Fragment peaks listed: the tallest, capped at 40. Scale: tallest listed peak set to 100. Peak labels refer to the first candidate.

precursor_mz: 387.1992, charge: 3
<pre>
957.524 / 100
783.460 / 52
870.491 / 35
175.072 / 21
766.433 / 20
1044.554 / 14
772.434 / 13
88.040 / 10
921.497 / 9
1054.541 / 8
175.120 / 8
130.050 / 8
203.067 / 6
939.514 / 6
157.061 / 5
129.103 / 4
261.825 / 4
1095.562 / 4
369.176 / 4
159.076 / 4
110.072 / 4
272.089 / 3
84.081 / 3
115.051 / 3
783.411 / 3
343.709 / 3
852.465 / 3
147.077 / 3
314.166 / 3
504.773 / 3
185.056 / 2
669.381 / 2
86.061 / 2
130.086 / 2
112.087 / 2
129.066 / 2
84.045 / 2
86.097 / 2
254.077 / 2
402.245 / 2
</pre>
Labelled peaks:
- 957.524: y8
- 783.460: y6
- 870.491: y7
- 175.072: a2
- 766.433: y6-NH3
- 1044.554: y9
- 88.040: a1
- 175.120: y1
- 203.067: b2
- 939.514: y8-H2O
- 272.089: b3-H2O
- 343.709: y5(2+)
- 185.056: b2-H2O
- 669.381: y5-NH3
- 112.087: R-NH3 immonium
- 84.045: Q-NH3 immonium
- 402.245: y3
Sequence: DSSSPQRVQR
Confidence: secure, 99%
PTMs: none | Elemental formula: C45H78N18O18 | Calculated mass: 1158.5741 Da | Explained intensity: 75% | Bonds covered: 7 of 9 | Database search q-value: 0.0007 | Protein match: T-complex protein 11-like protein 1 (TCP11L1, Q9NUJ3) | Position in protein: 43-52 | Precursor neutral mass: 1158.576 Da

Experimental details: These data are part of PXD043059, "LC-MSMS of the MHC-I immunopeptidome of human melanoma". Derived from Homo sapiens. No protease digestion was performed before the peptides were measured. Analysis was carried out on orbitrap.